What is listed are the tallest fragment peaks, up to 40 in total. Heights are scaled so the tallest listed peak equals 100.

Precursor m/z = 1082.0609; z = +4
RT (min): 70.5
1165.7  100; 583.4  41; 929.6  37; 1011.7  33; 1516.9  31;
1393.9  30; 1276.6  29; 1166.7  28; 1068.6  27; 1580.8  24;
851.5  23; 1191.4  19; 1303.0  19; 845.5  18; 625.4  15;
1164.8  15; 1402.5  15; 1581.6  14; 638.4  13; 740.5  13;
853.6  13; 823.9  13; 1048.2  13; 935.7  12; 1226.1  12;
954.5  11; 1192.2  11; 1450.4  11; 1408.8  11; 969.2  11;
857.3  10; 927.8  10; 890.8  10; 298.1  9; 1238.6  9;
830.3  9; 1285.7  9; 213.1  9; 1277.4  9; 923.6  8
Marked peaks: 625.4 y(5), 740.5 y(6) +D, 853.6 y(7) +L, 1011.7 y(9) +GT, 1068.6 y(10) +G, 1165.7 y(11) +P, 583.4 y(11)(2+), 1408.8 y(13) +DQ, 213.1 b(2) +VL, 927.8 b(15)(2+), 1048.2 b(17)(2+) +QL, 1191.4 b(20)(2+) +ATD, 823.9 b(21)(3+) +S, 1285.7 b(22)(2+) +T, 935.7 b(24)(3+) +FS, 1516.9 b(26)(2+) +LD, 1580.8 b(27)(2+) +Q, 1226.1 b(21)-H2O(2+), 1393.9 b(24)-H2O(2+), 1450.4 b(25)-H2O(2+), 298.1 y(2) or a(3), 954.5 b(8) or y(8), 1166.7 y(11) iso1
Ranked matches:
  VLLALFC(+57.02)HEPC(+57.02)R(+10.01)PLHQLATDSTFSLDQPGGTLDLTLIR(+10.01) (prob. 0.90)
Monoisotopic mass: 4324.2251 Da
Matched intensity: 65%
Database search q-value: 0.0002
From protein: Transcription intermediary factor 1-beta (TRIM28, Q13263)
Position in protein: 707-744
Protein's organism: Homo sapiens
Order taken from the database: V1-L2, L3-H15, Q16-L17, A18-D20, F23-S24, G30-T31, L34-R38

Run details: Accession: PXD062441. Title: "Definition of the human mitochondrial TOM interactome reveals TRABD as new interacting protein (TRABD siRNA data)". The material is from Homo sapiens. Sample details: strain: HEK293 Flp-In T-REx; material: whole cell lysate; medium: SILAC DMEM high glucose with 10% dialyzed FBS; time: 72 h after siRNA transfection; silac mix: TRABD siRNA versus non-targeting siRNA. Proteolysis: trypsin. Instrument: Orbitrap Ascend, HCD. The fragment scans are low resolution (about ±0.5 m/z).